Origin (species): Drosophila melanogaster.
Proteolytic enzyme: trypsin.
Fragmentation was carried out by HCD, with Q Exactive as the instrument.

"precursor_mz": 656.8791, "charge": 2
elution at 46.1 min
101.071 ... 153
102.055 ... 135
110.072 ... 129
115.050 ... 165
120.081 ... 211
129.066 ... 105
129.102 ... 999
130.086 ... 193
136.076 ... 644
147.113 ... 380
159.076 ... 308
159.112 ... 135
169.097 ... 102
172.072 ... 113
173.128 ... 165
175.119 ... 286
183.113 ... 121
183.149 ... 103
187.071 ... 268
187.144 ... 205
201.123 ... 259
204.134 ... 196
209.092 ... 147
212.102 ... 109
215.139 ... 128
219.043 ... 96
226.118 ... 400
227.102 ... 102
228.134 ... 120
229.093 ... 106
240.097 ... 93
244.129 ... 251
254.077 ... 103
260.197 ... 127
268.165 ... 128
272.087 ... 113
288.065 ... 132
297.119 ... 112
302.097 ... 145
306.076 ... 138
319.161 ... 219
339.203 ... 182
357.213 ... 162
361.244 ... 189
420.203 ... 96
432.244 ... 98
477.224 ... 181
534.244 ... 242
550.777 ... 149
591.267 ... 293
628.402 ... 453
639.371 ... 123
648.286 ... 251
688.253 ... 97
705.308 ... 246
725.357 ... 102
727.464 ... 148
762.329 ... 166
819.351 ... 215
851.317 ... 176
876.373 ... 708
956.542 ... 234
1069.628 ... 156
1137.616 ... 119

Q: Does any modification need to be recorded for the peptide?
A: The answer is no.

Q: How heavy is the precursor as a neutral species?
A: A neutral mass of 1311.744 Da follows from (m/z − 1.00728) × 2.

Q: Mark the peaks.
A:
- y1-H2O, 129.102
- y6, 628.402
- b2-H2O, 226.118
- y1, 147.113
- b2, 244.129
- y9, 956.542
- y1-NH3, 130.086
- y3, 361.244
- b3-H2O, 339.203
- b3, 357.213
- y10, 1069.628
- y7, 727.464
- internal VPA, 268.165
- y2, 260.197
- b2-NH3, 227.102

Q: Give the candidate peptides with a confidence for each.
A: DKLNDVPAVTLK (secure)

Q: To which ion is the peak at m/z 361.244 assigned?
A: m/z 361.244, ion y3, the last 3 residues (TLK), charge 1+.

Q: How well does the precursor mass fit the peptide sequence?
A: Calculated m/z 656.8772 implies an error of +2.9 ppm.

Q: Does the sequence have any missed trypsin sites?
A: 1 found, after K2.